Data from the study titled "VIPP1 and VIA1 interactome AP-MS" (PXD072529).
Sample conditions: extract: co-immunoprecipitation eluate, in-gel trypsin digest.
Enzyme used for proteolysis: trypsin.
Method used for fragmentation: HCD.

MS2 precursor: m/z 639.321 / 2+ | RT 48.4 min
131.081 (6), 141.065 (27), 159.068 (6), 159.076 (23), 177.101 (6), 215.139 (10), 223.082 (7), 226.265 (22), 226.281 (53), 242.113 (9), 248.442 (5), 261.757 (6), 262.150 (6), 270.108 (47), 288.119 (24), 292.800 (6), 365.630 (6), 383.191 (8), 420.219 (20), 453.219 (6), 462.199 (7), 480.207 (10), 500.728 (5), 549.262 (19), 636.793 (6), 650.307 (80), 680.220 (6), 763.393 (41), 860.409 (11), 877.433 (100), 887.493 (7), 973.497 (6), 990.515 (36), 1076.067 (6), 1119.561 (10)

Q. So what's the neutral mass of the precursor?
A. The value is 1276.627 Da, the product of (m/z − 1.00728) and 2.

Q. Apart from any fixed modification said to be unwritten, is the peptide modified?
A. No reportable modification.

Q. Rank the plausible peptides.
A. GTELNLTEGTSR (almost certain, 99%)

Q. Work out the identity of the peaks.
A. y8 877.433 | y6 650.307 | b3-H2O 270.108 | y7 763.393 | y9 990.515 | b2-H2O 141.065 | b3 288.119 | b2 159.076 | y4 420.219 | y5 549.262 | y8-NH3 860.409 | y10 1119.561 | internal LT 215.139 | b4-H2O 383.191 | y9-NH3 973.497 | a2 131.081 | y2 262.150

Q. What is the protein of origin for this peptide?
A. Prohibitin (CHLRE_02g088000v5, A8I8V6, Chlamydomonas reinhardtii), residues 288 to 299.